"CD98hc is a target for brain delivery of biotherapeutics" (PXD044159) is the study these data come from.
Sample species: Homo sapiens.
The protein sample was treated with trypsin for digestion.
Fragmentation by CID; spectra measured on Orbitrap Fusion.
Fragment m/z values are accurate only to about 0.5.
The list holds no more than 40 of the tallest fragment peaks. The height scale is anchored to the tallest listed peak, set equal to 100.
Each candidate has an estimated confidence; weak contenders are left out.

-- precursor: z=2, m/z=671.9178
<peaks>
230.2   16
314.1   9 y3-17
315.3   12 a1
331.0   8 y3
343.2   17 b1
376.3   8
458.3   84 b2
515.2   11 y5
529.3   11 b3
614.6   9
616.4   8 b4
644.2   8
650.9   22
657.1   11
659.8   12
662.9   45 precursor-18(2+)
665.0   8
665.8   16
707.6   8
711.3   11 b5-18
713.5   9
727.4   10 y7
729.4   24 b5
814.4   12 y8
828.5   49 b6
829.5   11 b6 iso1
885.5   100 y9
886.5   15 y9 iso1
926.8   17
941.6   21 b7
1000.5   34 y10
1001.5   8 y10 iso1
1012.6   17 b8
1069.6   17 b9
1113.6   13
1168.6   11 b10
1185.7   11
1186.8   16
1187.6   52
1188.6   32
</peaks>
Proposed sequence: [+229.1629]-LDASLVIAGVR
Confidence: secure
Modified residues: a TMT 6/10/11-plex tag on the N-terminus | Precursor error: +2.1 ppm | Intensity explained: 67% | Bond coverage: 10 of 10 | Residues the ladder does not order: none